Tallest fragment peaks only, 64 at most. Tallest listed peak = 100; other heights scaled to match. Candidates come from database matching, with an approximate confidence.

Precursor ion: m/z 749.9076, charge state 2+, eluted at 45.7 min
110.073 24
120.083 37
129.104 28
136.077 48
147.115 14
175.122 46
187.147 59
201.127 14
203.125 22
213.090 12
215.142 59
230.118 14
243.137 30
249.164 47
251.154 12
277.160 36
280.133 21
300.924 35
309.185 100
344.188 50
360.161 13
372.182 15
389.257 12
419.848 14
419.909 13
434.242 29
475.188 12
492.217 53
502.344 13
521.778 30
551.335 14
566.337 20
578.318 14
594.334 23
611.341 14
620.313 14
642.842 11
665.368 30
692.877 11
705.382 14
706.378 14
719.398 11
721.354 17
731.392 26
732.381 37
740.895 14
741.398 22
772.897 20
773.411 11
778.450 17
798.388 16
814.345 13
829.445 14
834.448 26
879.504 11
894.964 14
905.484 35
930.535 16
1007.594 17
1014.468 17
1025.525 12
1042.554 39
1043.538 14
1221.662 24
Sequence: TIELHALTKPDFN
Estimated probability: 50%
Could also be: TIEIHALTKPDFN (prob. 50%)
Mass alone cannot separate the I and L versions.
Neutral mass: 1497.801 Da
Fragment assignments under the best match: 187.147 -> a2, 215.142 -> b2, 492.217 -> y4, 344.188 -> b3, 1042.554 -> y9, 120.083 -> imm(F), 905.484 -> y8, 665.368 -> b6, 521.778 -> y9(2+), 834.448 -> y7, 110.073 -> imm(H), 594.334 -> b5, 741.398 -> p-17(2+), 280.133 -> y2, 566.337 -> a5, 778.450 -> b7, 721.354 -> y6, 1007.594 -> b9, 740.895 -> p-18(2+), 620.313 -> y5, 578.318 -> y10(2+), 360.161 -> int PDF, 475.188 -> y4-17, 1025.525 -> y9-17, 642.842 -> y11(2+), 879.504 -> b8

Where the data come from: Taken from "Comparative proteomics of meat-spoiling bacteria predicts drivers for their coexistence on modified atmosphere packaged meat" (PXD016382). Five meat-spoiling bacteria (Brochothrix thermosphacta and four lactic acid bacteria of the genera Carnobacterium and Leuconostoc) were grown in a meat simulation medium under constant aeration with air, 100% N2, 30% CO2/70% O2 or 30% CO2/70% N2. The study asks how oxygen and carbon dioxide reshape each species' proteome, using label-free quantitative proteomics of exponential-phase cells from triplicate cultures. Experimental condition: material: bacterial cells; medium: meat simulation medium; time: exponential growth phase. The peptides result from digestion with trypsin. The peptide ions were fragmented by HCD; the mass spectrometer was Q Exactive HF-X.